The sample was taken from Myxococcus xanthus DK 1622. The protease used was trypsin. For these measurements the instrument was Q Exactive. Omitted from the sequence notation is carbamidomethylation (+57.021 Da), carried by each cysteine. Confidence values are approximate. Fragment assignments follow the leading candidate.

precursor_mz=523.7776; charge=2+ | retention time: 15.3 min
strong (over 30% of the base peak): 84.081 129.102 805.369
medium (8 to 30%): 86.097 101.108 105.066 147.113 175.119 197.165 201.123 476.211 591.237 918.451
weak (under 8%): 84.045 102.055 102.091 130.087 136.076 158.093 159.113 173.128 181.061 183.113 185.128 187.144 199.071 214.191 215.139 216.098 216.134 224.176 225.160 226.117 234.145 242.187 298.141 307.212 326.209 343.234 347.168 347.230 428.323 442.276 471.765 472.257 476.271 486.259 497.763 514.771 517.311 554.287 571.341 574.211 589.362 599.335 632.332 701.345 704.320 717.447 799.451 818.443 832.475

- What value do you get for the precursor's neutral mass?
  Neutral mass: 1045.541 Da; formula: (m/z − 1.00728) × 2.

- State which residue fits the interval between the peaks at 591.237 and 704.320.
  Peak-to-peak difference 113.083; matches leucine or isoleucine (L/I), residue mass 113.084.

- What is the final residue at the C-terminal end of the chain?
  Arginine, i.e. R.

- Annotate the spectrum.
  175.119 y1; 347.168 y3; 476.211 y4; 591.237 y5; 704.320 y6; 805.369 y7; 918.451 y8; 242.187 b2; 343.234 b3; 571.341 b5; 158.093 y1-NH3; 574.211 y5-NH3; 224.176 b2-H2O; 225.160 b2-NH3; 326.209 b3-NH3; 101.108 a1; 214.191 a2; 514.771 precursor-H2O++; 84.045 imm. E-H2O; 84.081 imm. K-NH3; 86.097 imm. L/I; 102.055 imm. E

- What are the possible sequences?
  {"KITIN(+0.98)EGDR": "99%"}

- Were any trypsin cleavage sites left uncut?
  Cleavage did not occur after K1; the total is 1.

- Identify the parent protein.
  Small ribosomal subunit protein uS17 (rpsQ, Q1D766), residues 73 to 81.

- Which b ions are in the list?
  b2, b3 and b5.